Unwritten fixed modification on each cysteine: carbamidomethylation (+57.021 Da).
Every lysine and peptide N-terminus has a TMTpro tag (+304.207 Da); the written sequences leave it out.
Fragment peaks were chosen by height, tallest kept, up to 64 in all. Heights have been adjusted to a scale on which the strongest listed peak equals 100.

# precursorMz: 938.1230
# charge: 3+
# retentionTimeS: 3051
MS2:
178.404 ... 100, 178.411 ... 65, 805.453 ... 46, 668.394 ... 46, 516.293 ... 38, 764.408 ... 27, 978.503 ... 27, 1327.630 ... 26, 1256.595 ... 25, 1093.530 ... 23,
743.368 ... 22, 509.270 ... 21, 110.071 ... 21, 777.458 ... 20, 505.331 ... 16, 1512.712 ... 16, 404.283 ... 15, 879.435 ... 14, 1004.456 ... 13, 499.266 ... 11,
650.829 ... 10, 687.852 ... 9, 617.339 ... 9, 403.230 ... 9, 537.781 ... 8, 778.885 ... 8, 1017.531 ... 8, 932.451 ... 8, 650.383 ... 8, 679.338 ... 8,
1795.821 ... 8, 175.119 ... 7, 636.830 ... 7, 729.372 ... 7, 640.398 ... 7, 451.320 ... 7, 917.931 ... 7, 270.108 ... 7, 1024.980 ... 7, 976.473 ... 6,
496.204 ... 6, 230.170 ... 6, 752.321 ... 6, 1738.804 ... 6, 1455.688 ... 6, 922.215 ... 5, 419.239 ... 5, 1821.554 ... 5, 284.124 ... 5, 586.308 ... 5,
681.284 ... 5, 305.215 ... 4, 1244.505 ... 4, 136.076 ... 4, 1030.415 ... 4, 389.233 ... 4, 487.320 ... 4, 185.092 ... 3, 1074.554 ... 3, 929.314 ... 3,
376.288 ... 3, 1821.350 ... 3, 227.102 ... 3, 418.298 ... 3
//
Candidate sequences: {"VTYHPDGPEGQAYDVDFTPPFR": "99%"}
Modifications: only the fixed ones | Elemental formula: C123[13C]7H183N29[15N]2O39 | Backbone bonds with an ion: 19 of 21 | Protein match: Lysine--tRNA ligase (KARS1, Q15046) | Location: 371-392 | Species: Homo sapiens | Measured neutral mass: 2811.347 Da | Stretches of unproven order: P5-D6, P20-F21
Peak annotations: 175.119 is y1 | 419.239 is y3 | 516.293 is y4 | 617.339 is y5 | 764.408 is y6 | 879.435 is y7 | 978.503 is y8 | 1093.530 is y9 | 1256.595 is y10 | 1327.630 is y11 | 1455.688 is y12 | 1512.712 is y13 | 1738.804 is y15 | 1795.821 is y16 | 1004.456 is y18(2+) | 404.283 is b1 | 505.331 is b2 | 668.394 is b3 | 805.453 is b4 | 403.230 is b4(2+) | 1017.531 is b6 | 509.270 is b6(2+) | 1074.554 is b7 | 537.781 is b7(2+) | 586.308 is b8(2+) | 650.829 is b9(2+) | 679.338 is b10(2+) | 743.368 is b11(2+) | 778.885 is b12(2+) | 917.931 is b14(2+) | 1024.980 is b16(2+) | 499.266 is y4-17 | 487.320 is b2-18 | 650.383 is b3-18 | 376.288 is a1 | 640.398 is a3 | 777.458 is a4 | 932.451 is p-17(3+) | 227.102 is PE internal | 270.108 is PDG internal | 284.124 is GPE internal | 496.204 is PDGPE internal | 110.071 is immonium H | 136.076 is immonium Y | 305.215 is cleaved tag

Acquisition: Sampled organism(s): Homo sapiens. The proteins were cleaved with trypsin. Fragment spectra were generated by HCD and measured on Orbitrap Fusion Lumos.